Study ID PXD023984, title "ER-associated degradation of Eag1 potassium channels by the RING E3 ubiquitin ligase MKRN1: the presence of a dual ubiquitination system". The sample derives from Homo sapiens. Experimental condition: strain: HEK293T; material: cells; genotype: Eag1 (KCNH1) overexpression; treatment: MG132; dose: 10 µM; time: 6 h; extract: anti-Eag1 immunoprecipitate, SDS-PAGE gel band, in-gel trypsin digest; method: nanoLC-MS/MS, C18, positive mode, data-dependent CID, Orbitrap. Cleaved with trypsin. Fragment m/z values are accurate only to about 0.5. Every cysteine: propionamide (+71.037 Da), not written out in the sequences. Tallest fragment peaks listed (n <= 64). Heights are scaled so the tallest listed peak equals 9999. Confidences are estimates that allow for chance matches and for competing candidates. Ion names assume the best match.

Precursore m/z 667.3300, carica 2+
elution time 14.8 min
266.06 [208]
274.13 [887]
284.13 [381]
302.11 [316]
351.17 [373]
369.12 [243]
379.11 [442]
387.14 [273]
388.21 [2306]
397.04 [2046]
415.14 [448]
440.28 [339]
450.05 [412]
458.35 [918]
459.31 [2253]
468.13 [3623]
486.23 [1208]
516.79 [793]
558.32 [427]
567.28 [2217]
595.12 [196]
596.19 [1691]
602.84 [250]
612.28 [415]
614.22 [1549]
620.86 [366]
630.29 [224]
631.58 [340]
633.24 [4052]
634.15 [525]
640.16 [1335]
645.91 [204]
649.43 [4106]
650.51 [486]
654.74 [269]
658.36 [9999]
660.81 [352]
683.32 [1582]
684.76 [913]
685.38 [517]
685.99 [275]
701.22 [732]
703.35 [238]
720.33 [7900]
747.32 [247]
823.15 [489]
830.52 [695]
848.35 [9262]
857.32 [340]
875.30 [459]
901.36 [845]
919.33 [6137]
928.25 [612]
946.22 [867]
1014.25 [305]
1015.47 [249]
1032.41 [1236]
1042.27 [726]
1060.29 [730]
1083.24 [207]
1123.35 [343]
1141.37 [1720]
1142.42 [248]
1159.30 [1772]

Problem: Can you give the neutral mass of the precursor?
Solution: Take the m/z, subtract 1.00728, multiply what remains by 2, and you get 1332.645 Da.

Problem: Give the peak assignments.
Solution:
y2 +VR 274.13
y3 +N 388.21
y4 +A 459.31
y5 +C 633.24
y6 +S 720.33
y7 +Q 848.35
y8 +A 919.33
y9 +L 1032.41
y9²⁺ 516.79
y10²⁺ +T 567.28
y11²⁺ +A 602.84
b3 +EAT 302.11
b4 +L 415.14
b5 +A 486.23
b6 +Q 614.22
b7 +S 701.22
b8 +C 875.30
b9 +A 946.22
b10 +N 1060.29
y6-NH3 703.35
y8-H2O 901.36
b3-H2O 284.13
b4-H2O 397.04
b5-H2O 468.13
b6-H2O 596.19
b7-H2O 683.32
b8-H2O 857.32
a4 387.14
a5 458.35
parent-H2O²⁺ 658.36
y5 13C 634.15

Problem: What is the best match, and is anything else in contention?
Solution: EATLAQSCANVR (prob. 99%)

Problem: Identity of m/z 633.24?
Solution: m/z 633.24: y5, the last 5 residues (CANVR), charge 1+.